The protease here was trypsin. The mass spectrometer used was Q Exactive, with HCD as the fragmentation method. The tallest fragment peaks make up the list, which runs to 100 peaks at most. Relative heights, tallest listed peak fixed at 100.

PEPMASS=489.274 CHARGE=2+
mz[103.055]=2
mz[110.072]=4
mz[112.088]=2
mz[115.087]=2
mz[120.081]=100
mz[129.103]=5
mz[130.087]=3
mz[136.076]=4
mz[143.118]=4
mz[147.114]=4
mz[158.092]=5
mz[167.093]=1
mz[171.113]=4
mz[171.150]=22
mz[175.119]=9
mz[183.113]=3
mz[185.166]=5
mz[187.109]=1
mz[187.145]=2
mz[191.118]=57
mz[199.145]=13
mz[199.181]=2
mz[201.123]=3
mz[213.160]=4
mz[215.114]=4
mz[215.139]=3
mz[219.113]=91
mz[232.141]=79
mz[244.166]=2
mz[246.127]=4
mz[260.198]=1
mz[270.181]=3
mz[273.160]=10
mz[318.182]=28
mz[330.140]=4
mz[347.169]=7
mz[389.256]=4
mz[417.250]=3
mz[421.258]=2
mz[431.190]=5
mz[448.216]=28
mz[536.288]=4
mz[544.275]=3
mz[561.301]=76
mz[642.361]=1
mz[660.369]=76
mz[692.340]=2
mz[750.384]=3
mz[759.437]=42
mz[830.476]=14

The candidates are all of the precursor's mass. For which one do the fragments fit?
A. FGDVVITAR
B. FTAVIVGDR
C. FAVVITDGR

Selected: C, FAVVITDGR. The number of matched b and y ions is 2 for A, 3 for B and 11 for C.

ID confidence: very strong, 99%
Assignments: 112.088 [imm. R-NH3], 120.081 [imm. F], 143.118 [AV-CO internal], 158.092 [y1-NH3], 171.113 [AV internal], 171.150 [VV-CO internal], 175.119 [y1], 185.166 [VI-CO internal], 187.145 [IT-CO internal], 191.118 [a2], 199.145 [VV internal], 213.160 [VI internal], 215.114 [y2-NH3], 215.139 [IT internal], 219.113 [b2], 232.141 [y2], 270.181 [AVV internal], 318.182 [b3], 330.140 [y3-NH3], 347.169 [y3], 389.256 [a4], 417.250 [b4], 431.190 [y4-NH3], 448.216 [y4], 544.275 [y5-NH3], 561.301 [y5], 642.361 [y6-H2O], 660.369 [y6], 759.437 [y7], 830.476 [y8]